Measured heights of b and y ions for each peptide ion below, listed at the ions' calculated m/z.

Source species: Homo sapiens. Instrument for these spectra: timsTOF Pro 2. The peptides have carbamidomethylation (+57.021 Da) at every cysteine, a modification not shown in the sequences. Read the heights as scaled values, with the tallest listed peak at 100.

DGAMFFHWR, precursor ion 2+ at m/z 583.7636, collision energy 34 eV
<pre>
(244.093 | 77) [b3+]
(375.133 | 100) [b4+]
(498.257 | 91) [y3+]
(645.326 | 31) [y4+]
(792.394 | 42) [y5+]
(923.435 | 53) [y6+]
(994.472 | 24) [y7+]
(1051.493 | 58) [y8+]
</pre>

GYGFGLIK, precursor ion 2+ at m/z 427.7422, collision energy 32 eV
<pre>
(260.197 | 58) [y2+]
(373.281 | 72) [y3+]
(425.182 | 62) [b4+]
(430.302 | 60) [y4+]
(577.371 | 19) [y5+]
(634.392 | 100) [y6+]
</pre>

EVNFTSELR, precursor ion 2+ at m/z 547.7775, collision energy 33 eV
<pre>
(288.203 | 83) [y2+]
(343.161 | 18) [b3+]
(417.246 | 18) [y3+]
(504.278 | 52) [y4+]
(605.325 | 100) [y5+]
(752.394 | 68) [y6+]
(866.437 | 80) [y7+]
</pre>

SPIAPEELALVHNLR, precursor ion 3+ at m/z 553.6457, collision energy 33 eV
<pre>
(298.176 | 55) [b3+]
(369.213 | 31) [b4+]
(376.232 | 33) [y6++]
(402.246 | 42) [y3+]
(539.305 | 67) [y4+]
(597.336 | 38) [y10++]
(638.373 | 42) [y5+]
(645.862 | 28) [y11++]
(681.380 | 47) [y12++]
(724.351 | 24) [b7+]
(751.457 | 41) [y6+]
(822.494 | 100) [y7+]
(908.472 | 12) [b9+]
(935.578 | 42) [y8+]
(1021.556 | 29) [b10+]
(1064.621 | 20) [y9+]
(1193.664 | 17) [y10+]
(1290.716 | 5) [y11+]
</pre>

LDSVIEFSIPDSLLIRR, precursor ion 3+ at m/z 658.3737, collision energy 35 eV
<pre>
(316.150 | 100) [b3+]
(415.219 | 63) [b4+]
(541.838 | 69) [y9++]
(585.354 | 60) [y10++]
(658.888 | 59) [y11++]
(670.472 | 32) [y5+]
(723.409 | 93) [y12++]
(779.951 | 65) [y13++]
(829.485 | 48) [y14++]
(873.001 | 76) [y15++]
(930.515 | 56) [y16++]
(969.584 | 45) [y8+]
(1316.769 | 42) [y11+]
</pre>